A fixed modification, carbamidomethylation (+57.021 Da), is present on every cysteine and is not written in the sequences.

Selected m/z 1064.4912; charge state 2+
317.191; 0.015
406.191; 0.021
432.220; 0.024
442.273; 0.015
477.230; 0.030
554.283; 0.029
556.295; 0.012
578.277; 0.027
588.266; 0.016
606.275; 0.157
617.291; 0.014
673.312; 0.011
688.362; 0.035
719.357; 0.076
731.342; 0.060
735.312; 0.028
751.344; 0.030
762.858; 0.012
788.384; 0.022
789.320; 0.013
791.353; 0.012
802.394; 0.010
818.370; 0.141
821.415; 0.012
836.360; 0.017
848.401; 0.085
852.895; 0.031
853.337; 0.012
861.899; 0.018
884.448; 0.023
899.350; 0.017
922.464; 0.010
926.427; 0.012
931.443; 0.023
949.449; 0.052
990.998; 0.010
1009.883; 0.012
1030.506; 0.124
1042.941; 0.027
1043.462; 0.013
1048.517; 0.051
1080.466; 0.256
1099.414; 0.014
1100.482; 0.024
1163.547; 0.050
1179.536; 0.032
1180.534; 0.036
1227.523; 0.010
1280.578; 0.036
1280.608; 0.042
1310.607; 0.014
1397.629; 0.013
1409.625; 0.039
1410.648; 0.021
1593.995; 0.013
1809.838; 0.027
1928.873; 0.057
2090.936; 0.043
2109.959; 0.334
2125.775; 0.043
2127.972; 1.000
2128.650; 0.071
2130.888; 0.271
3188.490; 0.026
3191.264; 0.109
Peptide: LYEAELETVDFSNNADAAR, 99%
Modifications: none
Formula: C91H138N24O35
Matched intensity: 62%
Cleavages seen: 14 of 18
Ion assignments: parent = 2127.97, y10 = 1080.47, b5 = 606.28, y8 = 818.37, b9-18 = 1030.51, b7 = 848.40, b6 = 719.36, y7 = 731.34, b8 = 949.45, b9 = 1048.52, b10 = 1163.55, y13 = 1409.63, y11 isotope = 1180.53, y12 = 1280.58, y11 = 1179.54, y16-18^2+ = 852.90, b4 = 477.23, a5 = 578.28, y4 = 432.22, b8-18 = 931.44, b3 = 406.19, y16^2+ = 861.90, b5-18 = 588.27, y3 = 317.19, y6 = 617.29, b11 = 1310.61, b12 = 1397.63, y17^2+ = 926.43

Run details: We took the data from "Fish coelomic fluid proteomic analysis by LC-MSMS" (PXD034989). Protease for the digest: trypsin. The spectra were recorded on timsTOF Pro.